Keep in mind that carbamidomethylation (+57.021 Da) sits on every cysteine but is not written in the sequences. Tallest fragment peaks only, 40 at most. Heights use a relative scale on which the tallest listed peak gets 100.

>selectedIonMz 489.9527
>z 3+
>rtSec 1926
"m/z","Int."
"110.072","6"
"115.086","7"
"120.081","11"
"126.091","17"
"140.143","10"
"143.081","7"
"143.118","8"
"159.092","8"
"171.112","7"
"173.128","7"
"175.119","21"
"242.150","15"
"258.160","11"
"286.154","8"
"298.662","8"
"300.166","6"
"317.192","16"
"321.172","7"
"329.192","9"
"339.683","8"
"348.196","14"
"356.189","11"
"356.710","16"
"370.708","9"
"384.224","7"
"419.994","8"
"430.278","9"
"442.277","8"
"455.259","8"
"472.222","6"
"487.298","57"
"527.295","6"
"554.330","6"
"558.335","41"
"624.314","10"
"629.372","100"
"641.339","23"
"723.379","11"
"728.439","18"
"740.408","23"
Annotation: y7 (629.372); y5 (487.298); y6 (558.335); b6 (740.408); b5 (641.339); y1 (175.119); y8 (728.439); immonium K(ac)-17 (126.091); y3 (317.192); int. AK(+42.01) (242.150); a2 (258.160); b6-17 (723.379); int. AK(+42.01)N (356.189); b5-17 (624.314); y4 (430.278); b6^2 (370.708); int. VAK(+42.01)N (455.259); immonium K(ac) (143.118); b2 (286.154); immonium W (159.092); int. AA-28 (115.086); int. K(+42.01)NV (384.224); int. VA (171.112); int. AA (143.081); b5^2 (321.172); b4 (527.295); y3-17 (300.166)
Match: WVAK(+42.01)NVVAAGLAAR [99%]
Mods: acetylation on K4; Calculated mass: 1466.8358 Da; Precursor error: +0.3 ppm; Intensity explained: 80%; Cleavages seen: 10 of 13; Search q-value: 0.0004; Organism: Streptomyces coelicolor; Measured neutral mass: 1466.836 Da

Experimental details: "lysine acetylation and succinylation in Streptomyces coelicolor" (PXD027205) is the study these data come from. Taxon: Streptomyces coelicolor. The sample: strain: M145; material: mycelium cells; medium: TSB with 50 mM glucose; time: log phase, 2 days. The proteins had been digested by trypsin. Tandem mass spectra were obtained on Q Exactive HF-X by means of HCD fragmentation.